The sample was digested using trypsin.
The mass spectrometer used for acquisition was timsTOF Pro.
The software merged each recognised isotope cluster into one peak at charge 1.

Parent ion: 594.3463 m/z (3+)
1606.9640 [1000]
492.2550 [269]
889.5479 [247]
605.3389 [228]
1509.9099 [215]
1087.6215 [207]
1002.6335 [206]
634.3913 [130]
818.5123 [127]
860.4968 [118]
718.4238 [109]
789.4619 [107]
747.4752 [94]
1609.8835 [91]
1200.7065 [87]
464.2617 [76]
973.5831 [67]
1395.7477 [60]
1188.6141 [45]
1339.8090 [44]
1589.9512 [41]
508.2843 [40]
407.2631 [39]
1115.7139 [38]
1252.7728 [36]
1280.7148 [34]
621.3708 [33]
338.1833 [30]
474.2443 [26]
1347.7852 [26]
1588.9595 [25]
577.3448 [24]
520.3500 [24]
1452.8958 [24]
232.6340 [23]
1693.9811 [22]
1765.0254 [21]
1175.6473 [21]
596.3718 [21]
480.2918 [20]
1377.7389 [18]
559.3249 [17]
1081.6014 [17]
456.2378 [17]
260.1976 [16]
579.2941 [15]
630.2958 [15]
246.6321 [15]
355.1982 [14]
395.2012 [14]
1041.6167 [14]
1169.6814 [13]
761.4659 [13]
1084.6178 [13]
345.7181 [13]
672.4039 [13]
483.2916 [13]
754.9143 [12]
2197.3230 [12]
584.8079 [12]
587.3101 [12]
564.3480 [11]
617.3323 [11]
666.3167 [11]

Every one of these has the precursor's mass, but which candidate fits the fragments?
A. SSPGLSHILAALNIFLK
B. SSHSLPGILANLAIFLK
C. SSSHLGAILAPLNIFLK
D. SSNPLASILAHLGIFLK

Best fit: A

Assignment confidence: confident
Peaks accounted for: 260.1976 y2, 338.1833 internal-LSH, 355.1982 internal-SPGL, 395.2012 internal-GLSH, 407.2631 y3, 492.2550 internal-PGLSH, 520.3500 y4, 605.3389 internal-PGLSHI, 634.3913 y5, 666.3167 b7, 747.4752 y6, 818.5123 y7, 889.5479 y8, 1002.6335 y9, 1115.7139 y10, 1252.7728 y11, 1339.8090 y12, 1452.8958 y13, 1509.9099 y14, 1588.9595 y15-H2O, 1589.9512 y15-NH3, 1606.9640 y15, 1693.9811 y16